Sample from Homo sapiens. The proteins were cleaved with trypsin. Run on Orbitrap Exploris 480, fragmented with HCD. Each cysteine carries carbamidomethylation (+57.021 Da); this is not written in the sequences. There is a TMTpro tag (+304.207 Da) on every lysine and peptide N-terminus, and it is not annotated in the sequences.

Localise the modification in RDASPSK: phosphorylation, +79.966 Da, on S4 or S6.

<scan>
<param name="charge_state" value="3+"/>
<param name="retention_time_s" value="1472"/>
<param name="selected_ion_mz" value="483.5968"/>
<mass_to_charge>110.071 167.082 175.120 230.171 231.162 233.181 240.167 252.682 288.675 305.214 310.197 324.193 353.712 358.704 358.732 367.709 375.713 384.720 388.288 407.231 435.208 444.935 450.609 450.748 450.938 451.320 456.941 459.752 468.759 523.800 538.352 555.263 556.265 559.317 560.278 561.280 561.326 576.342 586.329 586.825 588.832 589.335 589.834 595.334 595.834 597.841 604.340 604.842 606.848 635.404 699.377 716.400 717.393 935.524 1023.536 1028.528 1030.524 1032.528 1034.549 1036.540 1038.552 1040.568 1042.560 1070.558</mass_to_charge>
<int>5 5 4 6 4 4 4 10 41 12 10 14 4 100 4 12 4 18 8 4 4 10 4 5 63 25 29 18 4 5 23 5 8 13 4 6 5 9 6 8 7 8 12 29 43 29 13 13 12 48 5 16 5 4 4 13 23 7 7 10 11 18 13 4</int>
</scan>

With the modification at S4, the peptide reads RDAS(ph)PSK. The signal assigned to y2 at 538.352 and y3 at 635.404 is compatible with S4 and not with S6.

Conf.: secure, 99%
Annotation: {"b4-H3PO4^2": 358.704, "precursor-H3PO4^3": 450.938, "y3": 635.404, "b2^2": 288.675, "y1": 451.320, "y2": 538.352, "b4-H3PO4": 716.400, "b3^2": 324.193, "b2-NH3": 559.317, "cleaved tag": 305.214, "b2": 576.342, "b6-H3PO4^2": 450.748, "b1^2": 231.162, "b5-H3PO4^2": 407.231}